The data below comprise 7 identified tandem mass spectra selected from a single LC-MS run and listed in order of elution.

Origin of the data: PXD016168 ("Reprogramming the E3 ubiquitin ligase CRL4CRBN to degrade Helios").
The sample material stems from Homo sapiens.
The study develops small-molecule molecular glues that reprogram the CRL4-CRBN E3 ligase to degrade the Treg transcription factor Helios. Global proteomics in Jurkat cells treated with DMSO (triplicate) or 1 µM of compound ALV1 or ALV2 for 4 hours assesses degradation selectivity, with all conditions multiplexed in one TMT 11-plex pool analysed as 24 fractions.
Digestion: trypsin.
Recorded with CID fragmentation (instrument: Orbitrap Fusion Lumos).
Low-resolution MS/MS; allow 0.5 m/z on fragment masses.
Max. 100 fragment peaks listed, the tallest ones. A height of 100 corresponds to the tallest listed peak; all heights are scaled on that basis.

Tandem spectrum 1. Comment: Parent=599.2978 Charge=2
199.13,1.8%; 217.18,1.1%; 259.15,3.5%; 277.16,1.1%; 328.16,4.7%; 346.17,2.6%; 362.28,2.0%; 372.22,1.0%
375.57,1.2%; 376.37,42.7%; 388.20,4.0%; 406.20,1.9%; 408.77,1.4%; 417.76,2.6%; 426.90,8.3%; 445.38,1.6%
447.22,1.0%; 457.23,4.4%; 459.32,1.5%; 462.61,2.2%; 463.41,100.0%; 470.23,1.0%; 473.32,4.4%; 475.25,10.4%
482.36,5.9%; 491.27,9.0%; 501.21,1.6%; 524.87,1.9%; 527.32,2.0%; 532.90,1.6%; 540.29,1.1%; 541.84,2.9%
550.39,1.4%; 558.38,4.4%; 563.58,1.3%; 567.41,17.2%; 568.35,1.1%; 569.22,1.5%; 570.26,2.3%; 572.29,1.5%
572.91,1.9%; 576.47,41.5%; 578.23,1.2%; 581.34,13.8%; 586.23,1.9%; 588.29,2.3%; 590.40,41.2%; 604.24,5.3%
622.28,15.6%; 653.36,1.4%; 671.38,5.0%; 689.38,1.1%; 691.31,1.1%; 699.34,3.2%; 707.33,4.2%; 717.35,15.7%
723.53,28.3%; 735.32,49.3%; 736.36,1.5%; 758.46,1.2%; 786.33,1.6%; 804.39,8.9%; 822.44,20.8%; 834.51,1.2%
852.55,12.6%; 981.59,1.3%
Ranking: {"DTEEM(+15.99)LSK(+229.16)": "very high, 99%"}
Mass error: +1.1 ppm
Peak identities:
y1 +K(+229.16)	376.37
y2 +S	463.41
y3 +L	576.47
y4 +M(+15.99)	723.53
y5 +E	852.55
y5²⁺	426.90
y6²⁺ +E	491.27
y7²⁺ +T	541.84
b3 +DTE	346.17
b4 +E	475.25
b5 +M(+15.99)	622.28
b6 +L	735.32
b7 +S	822.44
y3-H2O	558.38
y6-H2O²⁺	482.36
b3-H2O	328.16
b4-H2O	457.23
b5-H2O	604.24
b6-H2O	717.35
b7-H2O	804.39
a6	707.33
precursor-H2O²⁺	590.40
b6+i	736.36

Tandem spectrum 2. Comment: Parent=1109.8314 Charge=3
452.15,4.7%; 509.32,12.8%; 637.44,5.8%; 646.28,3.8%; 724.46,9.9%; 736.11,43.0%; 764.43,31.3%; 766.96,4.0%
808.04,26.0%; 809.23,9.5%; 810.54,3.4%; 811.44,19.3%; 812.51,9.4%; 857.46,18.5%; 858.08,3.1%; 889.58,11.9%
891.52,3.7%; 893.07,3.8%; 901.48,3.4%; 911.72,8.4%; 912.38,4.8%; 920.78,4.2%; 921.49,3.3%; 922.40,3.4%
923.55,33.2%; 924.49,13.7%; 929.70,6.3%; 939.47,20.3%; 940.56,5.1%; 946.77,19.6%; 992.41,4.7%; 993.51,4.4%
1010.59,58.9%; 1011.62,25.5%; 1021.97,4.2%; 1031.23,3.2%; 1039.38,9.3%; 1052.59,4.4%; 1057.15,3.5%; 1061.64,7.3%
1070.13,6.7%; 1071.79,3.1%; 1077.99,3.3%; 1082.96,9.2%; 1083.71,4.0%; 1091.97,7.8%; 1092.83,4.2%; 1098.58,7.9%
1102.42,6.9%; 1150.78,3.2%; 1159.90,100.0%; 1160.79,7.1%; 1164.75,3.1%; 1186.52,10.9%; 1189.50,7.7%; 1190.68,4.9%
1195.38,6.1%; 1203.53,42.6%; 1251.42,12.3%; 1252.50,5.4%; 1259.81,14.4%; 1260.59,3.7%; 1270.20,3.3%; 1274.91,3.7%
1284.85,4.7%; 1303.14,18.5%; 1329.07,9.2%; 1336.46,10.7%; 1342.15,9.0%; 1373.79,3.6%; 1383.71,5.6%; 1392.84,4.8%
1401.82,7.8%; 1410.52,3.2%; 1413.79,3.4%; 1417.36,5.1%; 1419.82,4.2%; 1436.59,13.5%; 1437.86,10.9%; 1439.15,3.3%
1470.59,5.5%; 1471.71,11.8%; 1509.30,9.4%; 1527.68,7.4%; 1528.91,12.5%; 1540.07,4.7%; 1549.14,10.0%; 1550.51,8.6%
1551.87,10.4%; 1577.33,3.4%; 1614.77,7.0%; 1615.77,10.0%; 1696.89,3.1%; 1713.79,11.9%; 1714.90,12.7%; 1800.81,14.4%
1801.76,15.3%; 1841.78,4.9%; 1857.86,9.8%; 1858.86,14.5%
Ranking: {"(+229.16)-SQSNYNSPGSGQNYSGPPSSYQSSQGGYGR": "very high, 99%"}
Mass error: +1.8 ppm
Peak identities:
y5	509.32
y6 +Q	637.44
y7 +S	724.46
y8 +S	811.44
y9 +Q	939.47
y11 +SY	1189.50
y14²⁺ +PPS	736.11
y15 +G	1527.68
y15²⁺	764.43
y16 +S	1614.77
y16²⁺	808.04
y17²⁺ +Y	889.58
y18²⁺ +N	946.77
y20²⁺ +GQ	1039.38
y21²⁺ +S	1082.96
y23²⁺ +PG	1159.90
b4	646.28
b6 +YN	923.55
b12	1436.59
b14 +NY	1713.79
b14²⁺	857.46
b15 +S	1800.81
b16 +G	1857.86
b19²⁺ +PPS	1070.13
b28²⁺	1549.14
b29²⁺ +G	1577.33
y9-H2O	921.49
y9-NH3	922.40
b7-H2O	992.41
y19²⁺ or b7	1010.59
b21-H2O²⁺ or b21-NH3²⁺	1186.52
y8+i	812.51
b6+i	924.49
y9+i	940.56
y11+i	1190.68
b14+i	1714.90
b15+i	1801.76

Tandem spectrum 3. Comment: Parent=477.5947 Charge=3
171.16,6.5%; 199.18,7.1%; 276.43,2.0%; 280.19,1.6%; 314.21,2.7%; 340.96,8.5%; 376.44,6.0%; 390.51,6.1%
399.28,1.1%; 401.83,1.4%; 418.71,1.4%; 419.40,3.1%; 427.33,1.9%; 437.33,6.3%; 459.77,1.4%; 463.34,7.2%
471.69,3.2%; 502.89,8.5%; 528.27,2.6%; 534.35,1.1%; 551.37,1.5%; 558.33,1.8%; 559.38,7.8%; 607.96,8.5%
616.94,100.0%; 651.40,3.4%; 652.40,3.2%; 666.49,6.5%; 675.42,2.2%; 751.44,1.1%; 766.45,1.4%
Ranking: {"VVDLMAHMASK(+229.16)": "very high, 99%"}
Mass error: -0.1 ppm
Peak identities:
y1 +K(+229.16)	376.44
y2 +S	463.34
y6²⁺	437.33
y7²⁺ +M	502.89
y8²⁺ +L	559.38
y9²⁺ +D	616.94
y10²⁺ +V	666.49
b2 +VV	199.18
b3 +D	314.21
b4 +L	427.33
b5 +M	558.33
b7 +AH	766.45
b10²⁺ +MAS	528.27
y9-H2O²⁺	607.96
a2	171.16
precursor-H2O³⁺	471.69

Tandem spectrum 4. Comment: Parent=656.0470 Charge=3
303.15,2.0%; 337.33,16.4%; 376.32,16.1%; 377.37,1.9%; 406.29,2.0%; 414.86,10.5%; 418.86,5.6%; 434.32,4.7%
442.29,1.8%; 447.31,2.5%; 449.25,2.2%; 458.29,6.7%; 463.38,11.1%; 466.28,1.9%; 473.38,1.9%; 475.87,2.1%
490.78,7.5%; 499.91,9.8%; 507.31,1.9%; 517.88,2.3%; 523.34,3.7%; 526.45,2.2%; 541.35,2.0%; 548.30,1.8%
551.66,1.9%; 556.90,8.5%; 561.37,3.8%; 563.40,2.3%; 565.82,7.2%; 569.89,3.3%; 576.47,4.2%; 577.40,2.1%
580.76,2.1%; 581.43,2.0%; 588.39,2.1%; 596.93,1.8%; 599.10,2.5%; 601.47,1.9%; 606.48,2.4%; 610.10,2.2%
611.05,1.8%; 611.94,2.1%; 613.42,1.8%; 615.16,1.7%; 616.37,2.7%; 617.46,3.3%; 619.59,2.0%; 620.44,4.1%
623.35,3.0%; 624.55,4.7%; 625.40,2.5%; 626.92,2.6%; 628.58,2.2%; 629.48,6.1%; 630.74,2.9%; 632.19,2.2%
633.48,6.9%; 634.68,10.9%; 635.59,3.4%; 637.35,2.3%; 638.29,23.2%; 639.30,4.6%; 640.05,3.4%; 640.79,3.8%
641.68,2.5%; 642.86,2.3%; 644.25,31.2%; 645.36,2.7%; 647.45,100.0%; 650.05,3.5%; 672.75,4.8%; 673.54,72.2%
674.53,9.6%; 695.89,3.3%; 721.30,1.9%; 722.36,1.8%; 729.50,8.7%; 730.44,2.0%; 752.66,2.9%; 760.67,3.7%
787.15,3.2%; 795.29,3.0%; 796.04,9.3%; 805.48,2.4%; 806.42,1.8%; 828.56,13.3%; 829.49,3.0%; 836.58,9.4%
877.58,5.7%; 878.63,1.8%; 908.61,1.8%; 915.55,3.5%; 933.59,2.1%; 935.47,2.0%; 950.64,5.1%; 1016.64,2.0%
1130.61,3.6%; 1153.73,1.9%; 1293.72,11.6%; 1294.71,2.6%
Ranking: {"(+229.16)-N(+0.98)SIALVSTNYPLSK(+229.16)": "high, 95%"}
Mass error: +0.2 ppm
Peak identities:
y1 +K(+229.16)	376.32
y2 +S	463.38
y3 +L	576.47
y4 +P	673.54
y4²⁺	337.33
y5 +Y	836.58
y6 +N	950.64
y7²⁺ +T	526.45
y8²⁺ +S	569.89
b4	616.37
b5 +L	729.50
b6 +V	828.56
b6²⁺	414.86
b7 +S	915.55
b7²⁺	458.29
b8 +T	1016.64
b9 +N	1130.61
b10 +Y	1293.72
b10²⁺	647.45
b11²⁺ +P	695.89
b13²⁺ +LS	796.04
y6-NH3	933.59
b8-H2O²⁺	499.91
b9-H2O²⁺	556.90
b10-H2O²⁺	638.29
y1+i	377.37
y3+i	577.40
y4+i	674.53
b5+i	730.44
b6+i	829.49
b10+i	1294.71

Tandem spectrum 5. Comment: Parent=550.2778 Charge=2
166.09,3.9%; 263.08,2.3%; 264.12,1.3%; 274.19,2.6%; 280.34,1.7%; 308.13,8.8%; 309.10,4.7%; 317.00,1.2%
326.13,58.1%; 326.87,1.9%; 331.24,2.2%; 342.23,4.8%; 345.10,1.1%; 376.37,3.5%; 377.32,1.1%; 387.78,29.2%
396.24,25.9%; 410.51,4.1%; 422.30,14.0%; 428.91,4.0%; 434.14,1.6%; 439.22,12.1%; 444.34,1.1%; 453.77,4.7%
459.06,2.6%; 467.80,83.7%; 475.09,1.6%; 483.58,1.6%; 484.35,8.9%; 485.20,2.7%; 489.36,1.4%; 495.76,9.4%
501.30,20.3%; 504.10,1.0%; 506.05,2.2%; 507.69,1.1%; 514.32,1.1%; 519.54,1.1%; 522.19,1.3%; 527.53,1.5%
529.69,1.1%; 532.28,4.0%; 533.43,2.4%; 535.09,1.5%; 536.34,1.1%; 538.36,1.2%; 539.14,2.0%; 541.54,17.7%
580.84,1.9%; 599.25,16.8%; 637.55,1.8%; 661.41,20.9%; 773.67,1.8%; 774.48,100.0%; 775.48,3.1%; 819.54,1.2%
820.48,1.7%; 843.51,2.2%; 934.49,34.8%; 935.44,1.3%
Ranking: {"(+229.16)-TGIC(+57.02)IC(+57.02)F": "very high, 99%"}
Mass error: +0.5 ppm
Peak identities:
y1 +F	166.09
y2 +C(+57.02)	326.13
y3 +I	439.22
y4 +C(+57.02)	599.25
b1 +(+229.16)-T	331.24
b3 +GI	501.30
b4 +C(+57.02)	661.41
b5 +I	774.48
b6 +C(+57.02)	934.49
y2-H2O	308.13
b3-NH3	484.35
precursor-H2O²⁺	541.54
b3-NH3+i	485.20
b5+i	775.48
b6+i	935.44

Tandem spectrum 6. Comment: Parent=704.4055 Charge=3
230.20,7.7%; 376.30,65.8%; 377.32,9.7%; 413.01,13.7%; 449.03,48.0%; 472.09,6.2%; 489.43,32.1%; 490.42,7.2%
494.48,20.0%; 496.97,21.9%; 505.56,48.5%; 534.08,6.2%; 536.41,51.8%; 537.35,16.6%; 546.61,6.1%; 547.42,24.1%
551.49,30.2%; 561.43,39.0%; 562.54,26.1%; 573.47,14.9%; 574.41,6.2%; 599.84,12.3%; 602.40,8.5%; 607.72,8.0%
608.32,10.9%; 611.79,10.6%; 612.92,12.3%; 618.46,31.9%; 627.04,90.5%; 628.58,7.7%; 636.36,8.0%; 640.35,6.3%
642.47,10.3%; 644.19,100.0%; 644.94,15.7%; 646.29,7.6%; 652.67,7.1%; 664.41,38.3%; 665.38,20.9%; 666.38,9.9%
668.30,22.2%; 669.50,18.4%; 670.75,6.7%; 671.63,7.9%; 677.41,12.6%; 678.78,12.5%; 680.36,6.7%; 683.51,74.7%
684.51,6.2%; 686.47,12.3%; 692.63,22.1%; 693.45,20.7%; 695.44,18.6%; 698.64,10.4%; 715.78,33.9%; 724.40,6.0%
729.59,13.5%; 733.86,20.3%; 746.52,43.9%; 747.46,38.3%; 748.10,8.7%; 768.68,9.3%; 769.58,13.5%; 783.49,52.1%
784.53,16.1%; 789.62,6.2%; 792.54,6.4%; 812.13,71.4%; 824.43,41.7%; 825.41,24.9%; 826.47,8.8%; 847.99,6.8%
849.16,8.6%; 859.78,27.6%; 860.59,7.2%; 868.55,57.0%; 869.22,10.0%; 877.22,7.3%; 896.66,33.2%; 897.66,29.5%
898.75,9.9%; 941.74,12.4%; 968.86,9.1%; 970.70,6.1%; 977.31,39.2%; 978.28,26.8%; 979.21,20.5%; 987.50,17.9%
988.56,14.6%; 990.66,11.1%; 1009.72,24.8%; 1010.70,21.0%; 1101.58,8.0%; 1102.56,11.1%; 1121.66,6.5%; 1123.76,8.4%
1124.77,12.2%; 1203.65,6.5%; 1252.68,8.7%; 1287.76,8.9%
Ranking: {"(+229.16)-EK(+229.16)FEEMIQQ(+0.98)IK(+229.16)": "very high, 98%"}
Mass error: -0.3 ppm
Peak identities:
y1 +K(+229.16)	376.30
y2 +I	489.43
y3 +Q(+0.98)	618.46
y4 +Q	746.52
y6 +MI	990.66
y10²⁺	877.22
b4²⁺	496.97
b5 +E	1121.66
b5²⁺	561.43
b6 +M	1252.68
b6²⁺	627.04
b7²⁺ +I	683.51
b9²⁺ +QQ(+0.98)	812.13
b10²⁺ +I	868.55
y1+i	377.32
y2+i	490.42

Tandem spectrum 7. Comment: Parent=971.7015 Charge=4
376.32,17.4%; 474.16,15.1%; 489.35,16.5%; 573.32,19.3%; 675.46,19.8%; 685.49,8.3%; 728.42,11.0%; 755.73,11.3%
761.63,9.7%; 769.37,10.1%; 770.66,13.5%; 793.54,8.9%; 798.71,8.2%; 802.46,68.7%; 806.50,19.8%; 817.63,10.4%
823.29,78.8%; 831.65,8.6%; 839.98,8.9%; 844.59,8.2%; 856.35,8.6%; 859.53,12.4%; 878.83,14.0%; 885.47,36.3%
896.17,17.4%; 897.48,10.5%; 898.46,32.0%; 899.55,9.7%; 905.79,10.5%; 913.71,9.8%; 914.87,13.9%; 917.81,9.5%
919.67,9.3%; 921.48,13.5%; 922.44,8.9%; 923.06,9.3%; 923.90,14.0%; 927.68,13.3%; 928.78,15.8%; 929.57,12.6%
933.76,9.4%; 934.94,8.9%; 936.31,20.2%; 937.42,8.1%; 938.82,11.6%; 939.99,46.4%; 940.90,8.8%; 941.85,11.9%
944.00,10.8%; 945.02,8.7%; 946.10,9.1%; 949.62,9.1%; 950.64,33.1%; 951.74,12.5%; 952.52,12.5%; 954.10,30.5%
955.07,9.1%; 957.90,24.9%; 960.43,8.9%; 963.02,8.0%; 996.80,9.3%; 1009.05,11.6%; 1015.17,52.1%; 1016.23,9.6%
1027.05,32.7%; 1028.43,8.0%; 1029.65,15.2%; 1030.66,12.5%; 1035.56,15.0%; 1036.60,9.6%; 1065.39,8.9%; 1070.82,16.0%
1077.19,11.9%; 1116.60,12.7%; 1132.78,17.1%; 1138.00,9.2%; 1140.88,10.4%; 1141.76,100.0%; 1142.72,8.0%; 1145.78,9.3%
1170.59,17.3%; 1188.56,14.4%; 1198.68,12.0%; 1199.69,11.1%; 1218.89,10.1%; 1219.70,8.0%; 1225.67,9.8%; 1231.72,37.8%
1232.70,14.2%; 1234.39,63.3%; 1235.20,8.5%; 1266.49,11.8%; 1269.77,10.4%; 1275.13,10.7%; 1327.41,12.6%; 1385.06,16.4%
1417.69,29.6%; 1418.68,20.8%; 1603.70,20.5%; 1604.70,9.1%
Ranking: {"(+229.16)-EDVPVEMSN(+0.98)GEPGC(+57.02)HYFEQLHYNDMWLK(+229.16)": "high, 90%", "(+229.16)-EDVPVEMSNGEPGC(+57.02)HYFEQ(+0.98)LHYNDMWLK(+229.16)": "very low, 5%"}
The site of the modification is ambiguous.
Mass error: +0.9 ppm
Peak identities, taking the likeliest candidate:
y1 +K(+229.16)	376.32
y2 +L	489.35
y3 +W	675.46
y4 +M	806.50
y5 +D	921.48
y6 +N	1035.56
y7 +Y	1198.68
y14²⁺	1077.19
y17²⁺ +PGC(+57.02)	1234.39
y17³⁺	823.29
y19²⁺ +GE	1327.41
y19³⁺	885.47
b3 +(+229.16)-EDV	573.32
b5 +PV	769.37
b6 +E	898.46
b8 +MS	1116.60
b9 +N(+0.98)	1231.72
b11 +GE	1417.69
b20²⁺	1275.13
b22³⁺ +HY	950.64
b24³⁺ +ND	1027.05
b6+i	899.55
y5+i	922.44
y6+i	1036.60
y7+i	1199.69
b9+i	1232.70
b11+i	1418.68